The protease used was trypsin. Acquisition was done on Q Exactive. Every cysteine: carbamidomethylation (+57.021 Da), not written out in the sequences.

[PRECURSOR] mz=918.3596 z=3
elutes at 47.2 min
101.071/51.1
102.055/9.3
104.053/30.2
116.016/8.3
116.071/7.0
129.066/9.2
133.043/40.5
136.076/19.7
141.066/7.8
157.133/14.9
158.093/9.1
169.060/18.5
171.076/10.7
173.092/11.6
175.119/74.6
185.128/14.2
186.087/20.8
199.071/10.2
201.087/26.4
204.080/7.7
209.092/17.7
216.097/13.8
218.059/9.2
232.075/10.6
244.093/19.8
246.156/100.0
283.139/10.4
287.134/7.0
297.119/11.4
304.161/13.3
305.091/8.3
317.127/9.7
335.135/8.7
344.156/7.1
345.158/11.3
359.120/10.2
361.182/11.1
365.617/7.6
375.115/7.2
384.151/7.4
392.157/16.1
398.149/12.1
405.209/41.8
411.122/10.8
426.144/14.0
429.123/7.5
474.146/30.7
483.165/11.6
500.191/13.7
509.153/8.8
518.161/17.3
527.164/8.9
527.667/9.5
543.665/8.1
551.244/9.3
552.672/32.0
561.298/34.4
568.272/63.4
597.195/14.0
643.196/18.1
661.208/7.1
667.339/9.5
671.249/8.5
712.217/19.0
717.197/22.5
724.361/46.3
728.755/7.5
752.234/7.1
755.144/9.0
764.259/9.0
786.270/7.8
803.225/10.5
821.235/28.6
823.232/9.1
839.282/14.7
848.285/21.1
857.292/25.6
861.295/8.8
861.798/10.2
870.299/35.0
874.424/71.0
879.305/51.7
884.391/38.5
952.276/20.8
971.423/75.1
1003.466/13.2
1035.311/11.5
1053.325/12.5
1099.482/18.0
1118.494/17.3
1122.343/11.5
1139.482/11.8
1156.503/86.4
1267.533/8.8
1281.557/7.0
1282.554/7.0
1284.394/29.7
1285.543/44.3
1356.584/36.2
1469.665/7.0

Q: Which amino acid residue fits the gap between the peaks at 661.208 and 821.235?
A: Between the peaks lies a gap of 160.027, matching cysteine (C) with carbamidomethylation, for which the residue mass is 160.031.

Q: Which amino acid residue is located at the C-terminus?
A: It is arginine (R).

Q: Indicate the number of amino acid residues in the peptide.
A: A total of 24 residues.

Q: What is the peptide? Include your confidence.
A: {"EPGCGCCMTCALAEGQSCGVYTER": "99%"}

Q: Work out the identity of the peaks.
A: imm(Q) 101.071; a1+ 102.055; imm(M) 104.053; imm(C(cam)) 133.043; imm(Y) 136.076; internal-AL-CO 157.133; y1-NH3+ 158.093; internal-AE-CO 173.092; y1+ 175.119; internal-AL 185.128; internal-GQ 186.087; internal-AE 201.087; internal-CA-CO 204.080; b2-H2O+ 209.092; internal-QS 216.097; internal-GC 218.059; internal-CA 232.075; y2-NH3+ 287.134; y2+ 304.161; internal-SCG 305.091; internal-CGV 317.127; internal-CAL 345.158; y3+ 405.209; b4-H2O+ 426.144; b5-H2O+ 483.165; y4-NH3+ 551.244; y4+ 568.272; b6-H2O+ 643.196; b6+ 661.208; y5+ 667.339; y6+ 724.361; b7-H2O+ 803.225; b7+ 821.235; y7+ 884.391; b8+ 952.276; y8+ 971.423; b9-H2O+ 1035.311; b9+ 1053.325; y9+ 1099.482; y10-NH3+ 1139.482; y10+ 1156.503; y11-H2O+ 1267.533; b11+ 1284.394; y11+ 1285.543; y12+ 1356.584; y13+ 1469.665

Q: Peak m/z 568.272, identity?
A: mz=568.272; ion=y4+; description=the last 4 residues (YTER), charge 1+

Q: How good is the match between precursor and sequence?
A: Error in ppm: +3.3 (calculated m/z 918.3565).

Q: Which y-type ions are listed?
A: y1, y2, y3, y4, y5, y6, y7, y8, y9, y10, y11, y12 and y13.

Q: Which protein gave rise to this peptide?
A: Insulin-like growth factor-binding protein 5 (Igfbp5, Q07079), residues 49 to 72.